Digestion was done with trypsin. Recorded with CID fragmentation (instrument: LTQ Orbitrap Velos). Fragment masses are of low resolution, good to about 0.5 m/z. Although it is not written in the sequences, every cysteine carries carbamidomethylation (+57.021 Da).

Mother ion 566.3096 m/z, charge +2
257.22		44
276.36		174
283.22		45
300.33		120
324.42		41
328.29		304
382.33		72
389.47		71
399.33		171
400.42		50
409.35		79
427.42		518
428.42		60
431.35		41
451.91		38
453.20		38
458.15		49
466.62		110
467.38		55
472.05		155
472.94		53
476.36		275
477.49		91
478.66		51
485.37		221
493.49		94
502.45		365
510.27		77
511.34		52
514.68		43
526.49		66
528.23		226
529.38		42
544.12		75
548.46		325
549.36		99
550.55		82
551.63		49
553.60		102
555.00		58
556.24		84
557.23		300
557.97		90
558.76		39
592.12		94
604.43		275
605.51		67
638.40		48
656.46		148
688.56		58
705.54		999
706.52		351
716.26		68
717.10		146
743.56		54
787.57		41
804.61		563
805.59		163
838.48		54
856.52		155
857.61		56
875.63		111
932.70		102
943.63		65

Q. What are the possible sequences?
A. GAAGAVTQSLSR(me), probability 0.99

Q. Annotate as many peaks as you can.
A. {"705.54": "y6", "804.61": "y7", "427.42": "b6", "502.45": "y10²⁺", "706.52": "y6 isotope", "328.29": "b5", "557.23": "parent-H2O²⁺", "476.36": "y4", "604.43": "y5", "276.36": "y2", "399.33": "a6", "805.59": "y7 isotope", "856.52": "b10", "656.46": "b8", "300.33": "a5", "875.63": "y8", "932.70": "y9", "477.49": "y4 isotope", "409.35": "b6-H2O", "389.47": "y3", "605.51": "y5 isotope", "943.63": "b11", "428.42": "b6 isotope", "688.56": "y6-NH3", "838.48": "b10-H2O", "743.56": "b9", "638.40": "b8-H2O", "257.22": "b4", "787.57": "y7-NH3"}

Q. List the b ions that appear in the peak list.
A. b4, b5, b6, b8, b9, b10 and b11.

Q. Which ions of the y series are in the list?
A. y2, y3, y4, y5, y6, y7, y8, y9 and y10.

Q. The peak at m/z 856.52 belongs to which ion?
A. Ion b10 is the peak at m/z 856.52: the first 10 residues (GAAGAVTQSL), charge 1+.